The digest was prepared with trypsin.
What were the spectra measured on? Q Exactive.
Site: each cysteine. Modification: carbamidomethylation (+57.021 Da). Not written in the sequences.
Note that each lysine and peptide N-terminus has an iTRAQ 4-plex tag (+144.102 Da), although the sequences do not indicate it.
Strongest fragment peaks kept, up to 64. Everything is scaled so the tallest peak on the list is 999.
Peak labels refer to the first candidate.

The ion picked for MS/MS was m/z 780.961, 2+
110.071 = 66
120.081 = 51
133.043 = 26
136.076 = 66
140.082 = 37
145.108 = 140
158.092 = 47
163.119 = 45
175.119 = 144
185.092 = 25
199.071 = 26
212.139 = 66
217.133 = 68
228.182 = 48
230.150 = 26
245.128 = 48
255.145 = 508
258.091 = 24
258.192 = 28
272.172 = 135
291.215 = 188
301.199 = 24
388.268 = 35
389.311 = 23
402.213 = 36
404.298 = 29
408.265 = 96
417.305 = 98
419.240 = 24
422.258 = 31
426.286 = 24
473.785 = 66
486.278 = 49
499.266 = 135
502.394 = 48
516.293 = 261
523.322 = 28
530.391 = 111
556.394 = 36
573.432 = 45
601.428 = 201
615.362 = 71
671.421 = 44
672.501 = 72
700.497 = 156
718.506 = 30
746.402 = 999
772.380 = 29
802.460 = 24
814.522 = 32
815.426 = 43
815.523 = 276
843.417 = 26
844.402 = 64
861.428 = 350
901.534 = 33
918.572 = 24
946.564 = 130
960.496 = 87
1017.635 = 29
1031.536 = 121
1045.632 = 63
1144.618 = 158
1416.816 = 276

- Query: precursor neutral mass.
  That works out to 1559.907 Da: (m/z − 1.00728) × 2.

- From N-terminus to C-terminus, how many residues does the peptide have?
  Length: 11 residues.

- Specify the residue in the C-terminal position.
  Arginine, written R.

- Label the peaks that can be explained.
  y1 +R = 175.119, y2 +P = 272.172, y3 +F = 419.240, y4 +P = 516.293, y5 +V = 615.362, y6 +M = 746.402, y7 +N[Deamidated] = 861.428, y8 +V = 960.496, y9 +A = 1031.536, y10 +L = 1144.618, b1 +K = 417.305, b2 +L = 530.391, b3 +A = 601.428, b4 +V = 700.497, b5 +N[Deamidated] = 815.523, b5^2 = 408.265, b6 +M = 946.564, b6^2 = 473.785, b7 +V = 1045.632, b7^2 = 523.322, y1-NH3 = 158.092, y2-NH3 = 255.145, y3-NH3 = 402.213, y4-NH3 = 499.266, y7-NH3 = 844.402, a1 = 389.311, a2 = 502.394, a3 = 573.432, a4 = 672.501, a6 = 918.572, a7 = 1017.635, int. PF-CO = 217.133, int. PF = 245.128, imm. F = 120.081, tag ion = 145.108

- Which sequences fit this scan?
  KLAVN[Deamidated]MVPFPR [0.99]